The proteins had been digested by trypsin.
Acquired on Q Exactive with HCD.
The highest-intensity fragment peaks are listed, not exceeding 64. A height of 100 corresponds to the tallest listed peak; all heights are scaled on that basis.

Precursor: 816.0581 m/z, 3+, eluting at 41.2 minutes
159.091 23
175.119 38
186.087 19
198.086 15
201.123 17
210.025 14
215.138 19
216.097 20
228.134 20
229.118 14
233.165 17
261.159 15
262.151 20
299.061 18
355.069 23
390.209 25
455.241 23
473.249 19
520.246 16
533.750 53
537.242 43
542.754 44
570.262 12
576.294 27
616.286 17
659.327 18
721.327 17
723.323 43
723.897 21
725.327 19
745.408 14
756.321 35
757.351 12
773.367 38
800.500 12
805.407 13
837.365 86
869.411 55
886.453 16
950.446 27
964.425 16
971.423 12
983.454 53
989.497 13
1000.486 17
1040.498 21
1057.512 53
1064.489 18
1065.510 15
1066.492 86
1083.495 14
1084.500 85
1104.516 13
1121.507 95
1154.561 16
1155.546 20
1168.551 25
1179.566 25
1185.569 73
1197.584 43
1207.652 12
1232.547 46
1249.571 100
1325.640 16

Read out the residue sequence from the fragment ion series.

A precursor at m/z 816.0581 with charge 3+ means a neutral mass of 2445.152 Da.

y ions in order from the C-terminus, measured from water plus a proton (19.018):
y1 175.119: +156.101 = R
y2 262.151: +87.032 = S
y3 390.209: +128.058 = Q
y4 537.242: +147.033 = M(+15.99)
y5 723.323: +186.081 = W
y6 837.365: +114.042 = N
y7 950.446: +113.081 = L/I
y8 1064.489: +114.043 = N
y9 1121.507: +57.018 = G
y10 1249.571: +128.064 = Q
Delta (MH+ - last y): 1196.59 = an unresolved gap

b series, read from the N-terminus, starting from a proton (1.007):
b2 261.159: +260.152 = maybe F + L/I; order not shown
b4 455.241: +194.082 = maybe G + H; order not shown
b5 570.262: +115.021 = a gap consistent with D
b7 756.321: +186.059 = maybe A + D, or E + G; order not shown
b8 869.411: +113.090 = L/I
b9 983.454: +114.043 = N
b10 1084.500: +101.046 = T
b11 1197.584: +113.084 = L/I
b12 1325.640: +128.056 = Q

Reading, N- to C-terminus: [260.152][194.082][115.021][186.059]LNTLQGNLNWM(ox)QSR (unresolved stretches are given as masses). L stands for leucine or isoleucine, which have the same mass.

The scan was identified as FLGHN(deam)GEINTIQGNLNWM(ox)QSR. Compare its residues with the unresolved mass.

FL weighs 260.152, for the gap of 260.152.
GH weighs 194.080, for the gap of 194.082.
N(deam) weighs 115.027, for the gap of 115.021.
GE weighs 186.064, for the gap of 186.059.
Whole peptide: calculated 2445.150 Da, measured 2445.152.

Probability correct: 95%
Assigned peaks: 175.119 -> y1+; 262.151 -> y2+; 390.209 -> y3+; 537.242 -> y4+; 723.323 -> y5+; 837.365 -> y6+; 950.446 -> y7+; 1064.489 -> y8+; 1121.507 -> y9+; 1249.571 -> y10+; 261.159 -> b2+; 455.241 -> b4+; 570.262 -> b5+; 756.321 -> b7+; 869.411 -> b8+; 983.454 -> b9+; 1084.500 -> b10+; 542.754 -> b10++; 1197.584 -> b11+; 1325.640 -> b12+; 805.407 -> b15++; 659.327 -> y5-CH4SO+; 773.367 -> y6-CH4SO+; 886.453 -> y7-CH4SO+; 1000.486 -> y8-CH4SO+; 1057.512 -> y9-CH4SO+; 1185.569 -> y10-CH4SO+; 1232.547 -> y10-NH3+; 616.286 -> y10-H2O++; 1066.492 -> b10-H2O+; 533.750 -> b10-H2O++; 1179.566 -> b11-H2O+; 233.165 -> a2+; 186.087 -> int(QG); 198.086 -> int(NT-H2O); 215.138 -> int(TI); 216.097 -> int(NT); 228.134 -> int(IN); 159.091 -> W immonium